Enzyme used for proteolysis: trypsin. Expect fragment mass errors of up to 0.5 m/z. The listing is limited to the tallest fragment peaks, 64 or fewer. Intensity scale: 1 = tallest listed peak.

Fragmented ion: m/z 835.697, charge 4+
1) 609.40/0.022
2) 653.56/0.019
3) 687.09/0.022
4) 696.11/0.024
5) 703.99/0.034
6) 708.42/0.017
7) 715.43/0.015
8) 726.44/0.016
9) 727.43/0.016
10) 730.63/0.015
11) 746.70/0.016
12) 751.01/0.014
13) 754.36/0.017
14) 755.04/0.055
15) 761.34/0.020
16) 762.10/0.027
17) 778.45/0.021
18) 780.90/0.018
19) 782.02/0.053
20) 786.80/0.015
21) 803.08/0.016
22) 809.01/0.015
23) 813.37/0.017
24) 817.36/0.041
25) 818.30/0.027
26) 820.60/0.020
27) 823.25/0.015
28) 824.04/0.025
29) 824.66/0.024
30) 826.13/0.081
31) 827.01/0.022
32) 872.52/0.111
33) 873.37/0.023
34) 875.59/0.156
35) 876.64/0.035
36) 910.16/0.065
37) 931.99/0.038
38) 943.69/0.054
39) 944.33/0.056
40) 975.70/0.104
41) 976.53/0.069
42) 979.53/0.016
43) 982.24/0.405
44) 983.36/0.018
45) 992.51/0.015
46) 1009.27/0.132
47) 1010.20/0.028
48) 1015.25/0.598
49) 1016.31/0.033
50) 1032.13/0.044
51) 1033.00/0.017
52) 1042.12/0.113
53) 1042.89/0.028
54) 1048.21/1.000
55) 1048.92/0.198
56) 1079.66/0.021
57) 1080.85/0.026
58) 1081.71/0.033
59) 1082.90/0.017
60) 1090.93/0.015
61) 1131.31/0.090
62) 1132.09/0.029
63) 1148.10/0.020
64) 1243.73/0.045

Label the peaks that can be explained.
826.13: y15^2, 872.52: y24^3, 875.59: y16^2, 931.99: y17^2, 975.70: y18^2, 982.24: y27^3, 1015.25: y28^3, 1032.13: y19^2, 1042.12: y29-H2O^3, 1048.21: y29^3, 1079.66: b10, 1131.31: y21^2, 1243.73: y23^2

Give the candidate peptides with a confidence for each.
{"VVVVDTLKPQPTISLVEDTGSNNTDKITNNK": "very high"}

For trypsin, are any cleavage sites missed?
Missed cleavage count: 1; located after K26.